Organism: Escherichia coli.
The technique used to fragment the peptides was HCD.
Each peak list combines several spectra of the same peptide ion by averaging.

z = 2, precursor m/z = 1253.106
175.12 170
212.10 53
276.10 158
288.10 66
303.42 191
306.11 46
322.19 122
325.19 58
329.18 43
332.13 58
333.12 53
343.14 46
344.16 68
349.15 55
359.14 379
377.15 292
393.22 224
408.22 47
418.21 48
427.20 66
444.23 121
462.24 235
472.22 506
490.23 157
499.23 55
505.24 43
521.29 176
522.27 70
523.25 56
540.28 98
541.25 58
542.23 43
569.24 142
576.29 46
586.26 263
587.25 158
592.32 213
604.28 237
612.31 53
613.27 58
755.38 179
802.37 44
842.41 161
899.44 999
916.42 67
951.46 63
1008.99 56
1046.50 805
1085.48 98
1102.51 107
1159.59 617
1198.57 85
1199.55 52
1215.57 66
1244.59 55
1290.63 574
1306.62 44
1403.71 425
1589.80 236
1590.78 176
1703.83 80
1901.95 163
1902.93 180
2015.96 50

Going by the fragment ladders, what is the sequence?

Precursor m/z 1253.106 at 2+ works out to 2504.197 Da neutral mass.

y series from the C-terminal end, starting value H2O + H+ (19.018):
y1 175.12: +156.10 = R
y2 322.19: +147.07 = F
y3 393.22: +71.03 = A
y4 521.29: +128.07 = Q
y5 592.32: +71.03 = A
y6 755.38: +163.06 = Y
y7 842.41: +87.03 = S
y8 899.44: +57.03 = G
y9 1046.50: +147.06 = F
y10 1159.59: +113.09 = L/I
y11 1290.63: +131.04 = M
y12 1403.71: +113.08 = L/I
y13 1589.80: +186.09 = W
y14 1703.83: +114.03 = N
y16 1901.95: +198.12 = a mass that would fit P + T, or V + V
From the last y ion to the intact peptide (MH+): 603.25 = a gap that this step does not resolve

We read the b series from the N-terminus, starting from a proton (1.007):
b? 276.10: +275.09 = a mass that would fit M(+15.99) + Q
b? 377.15: +101.05 = T
b? 490.23: +113.08 = L/I
b? 604.28: +114.05 = N
b? 802.37: +198.09 = a mass that would fit P + T
b? 916.42: +114.05 = N
b? 1102.51: +186.09 = W

These singly charged ions give only part of the sequence: [gap 275.09]TLN[gap 198.09]NWLMLFGSYAQAFR. Leu and Ile weigh the same, so both are written L.

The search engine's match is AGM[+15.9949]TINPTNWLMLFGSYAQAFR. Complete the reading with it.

Gap 275.09 -> AGM[+15.9949] (275.094)
Gap 198.09 -> PT (198.100)
The peptide's calculated mass is 2504.198 Da.

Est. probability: 99%
Fragment ions: 175.12 = y1 | 212.10 = b3-CH4SO | 276.10 = b3 | 288.10 = internal GM[+15.9949]T-H2O | 306.11 = internal GM[+15.9949]T | 322.19 = y2 | 325.19 = internal INP | 329.18 = internal TIN | 349.15 = a4 | 359.14 = b4-H2O | 377.15 = b4 | 393.22 = y3 | 418.21 = internal AQAF | 427.20 = internal NPTN | 462.24 = a5 | 472.22 = b5-H2O | 490.23 = b5 | 499.23 = internal PTNW | 521.29 = y4 | 540.28 = b6-CH4SO | 576.29 = a6 | 586.26 = b6-H2O | 587.25 = b6-NH3 | 592.32 = y5 | 604.28 = b6 | 612.31 = internal PTNWL | 755.38 = y6 | 802.37 = b8 | 842.41 = y7 | 899.44 = y8 | 916.42 = b9 | 951.46 = y16++ | 1046.50 = y9 | 1085.48 = b10-NH3 | 1102.51 = b10 | 1159.59 = y10 | 1198.57 = b11-NH3 | 1199.55 = b11-NH3 isotope | 1215.57 = b11 | 1244.59 = prec-NH3++ | 1290.63 = y11 | 1403.71 = y12 | 1589.80 = y13 | 1590.78 = y13 isotope | 1703.83 = y14 | 1901.95 = y16 | 1902.93 = y16 isotope | 2015.96 = y17